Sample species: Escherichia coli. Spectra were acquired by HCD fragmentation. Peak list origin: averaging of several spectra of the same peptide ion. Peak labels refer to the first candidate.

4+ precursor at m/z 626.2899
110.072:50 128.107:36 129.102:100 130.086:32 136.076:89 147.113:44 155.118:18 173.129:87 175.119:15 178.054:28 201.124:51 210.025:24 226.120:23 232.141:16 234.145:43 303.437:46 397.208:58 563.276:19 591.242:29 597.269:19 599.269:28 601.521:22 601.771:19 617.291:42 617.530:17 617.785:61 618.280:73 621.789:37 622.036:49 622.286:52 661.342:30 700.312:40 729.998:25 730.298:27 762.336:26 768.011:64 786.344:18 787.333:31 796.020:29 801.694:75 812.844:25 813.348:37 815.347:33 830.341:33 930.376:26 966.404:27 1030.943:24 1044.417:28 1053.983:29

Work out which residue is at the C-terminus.
Lysine, K.

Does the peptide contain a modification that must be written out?
Yes, it carries deamidation on N16.

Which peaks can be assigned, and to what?
y1 147.113, y2 234.145, y3 397.208, y5 599.269, y6 700.312, y7 815.347, y8 930.376, y9 1044.417, y10++ 591.242, y12++ 730.298, y14++ 830.341, y17++ 966.404, y19+++ 729.998, y20+++ 768.011, y21+++ 801.694, y21++++ 601.521, b2 201.124, b12++ 661.342, b15+++ 563.276, y1-H2O 129.102, y1-NH3 130.086, a2 173.129, precursor-H2O++++ 621.789, precursor-NH3++++ 622.036, immonium H 110.072, immonium Y 136.076, y21++++ M+1 601.771, precursor-NH3++++ M+1 622.286

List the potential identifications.
VTNKKGNTSLYDHNDN[Deamidated]TSDYSK (0.98)